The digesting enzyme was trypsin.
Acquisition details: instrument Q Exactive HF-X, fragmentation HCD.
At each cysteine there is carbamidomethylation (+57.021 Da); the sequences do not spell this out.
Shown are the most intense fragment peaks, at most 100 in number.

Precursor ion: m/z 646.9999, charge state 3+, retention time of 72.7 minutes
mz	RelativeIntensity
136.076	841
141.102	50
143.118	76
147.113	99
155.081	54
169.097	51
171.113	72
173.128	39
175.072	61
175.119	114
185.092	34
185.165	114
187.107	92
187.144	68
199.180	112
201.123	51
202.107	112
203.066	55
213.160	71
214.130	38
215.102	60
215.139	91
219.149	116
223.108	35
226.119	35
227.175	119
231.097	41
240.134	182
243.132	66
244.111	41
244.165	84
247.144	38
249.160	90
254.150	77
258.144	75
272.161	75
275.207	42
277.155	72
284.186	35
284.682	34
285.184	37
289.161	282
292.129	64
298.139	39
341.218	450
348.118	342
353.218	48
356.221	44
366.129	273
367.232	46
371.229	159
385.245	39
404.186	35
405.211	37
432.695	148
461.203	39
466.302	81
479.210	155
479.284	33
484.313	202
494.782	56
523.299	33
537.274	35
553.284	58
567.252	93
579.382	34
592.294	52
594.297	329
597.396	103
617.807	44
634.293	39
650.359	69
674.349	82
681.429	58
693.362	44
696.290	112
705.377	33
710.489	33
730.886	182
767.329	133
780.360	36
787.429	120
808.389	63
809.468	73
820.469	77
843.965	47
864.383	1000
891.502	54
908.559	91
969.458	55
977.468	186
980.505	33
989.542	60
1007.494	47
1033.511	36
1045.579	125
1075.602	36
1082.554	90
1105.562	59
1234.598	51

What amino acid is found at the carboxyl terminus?
That is arginine (R).

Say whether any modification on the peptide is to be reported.
No modifications to list.

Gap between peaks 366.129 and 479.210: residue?
gap=113.081; residue=leucine or isoleucine (L/I); residue mass=113.084

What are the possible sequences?
DSYLILEKLPAEYDNR, confident

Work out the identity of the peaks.
136.076,immonium Y
141.102,int(PA-CO)
169.097,int(PA)
175.072,a2
175.119,y1
199.180,int(LI-CO)
203.066,b2
215.139,int(LE-CO)
227.175,int(LI)
240.134,int(EK-H2O)
243.132,int(LE)
249.160,int(YL-CO)
258.144,int(EK)
277.155,int(YL)
289.161,y2
298.139,int(PAE)
348.118,b3-H2O
353.218,int(LEK-H2O)
366.129,b3
371.229,int(LEK)
404.186,y3
432.695,y7++
461.203,b4-H2O
479.210,b4
553.284,y9++
567.252,y4
592.294,b5
617.807,y10++
674.349,y11++
696.290,y5
705.377,b6
730.886,y12++
767.329,y6
787.429,y13++
864.383,y7
977.468,y8
1075.602,b9
1105.562,y9
1234.598,y10
Likely interfering peptide: GLTIVQGLGIPPK (2+, m/z 646.90): y1 147.113, b2 171.113, y2 244.165, b3 272.161, y3 341.218, b4 385.245, b5 484.313, y7 681.429, y9 908.559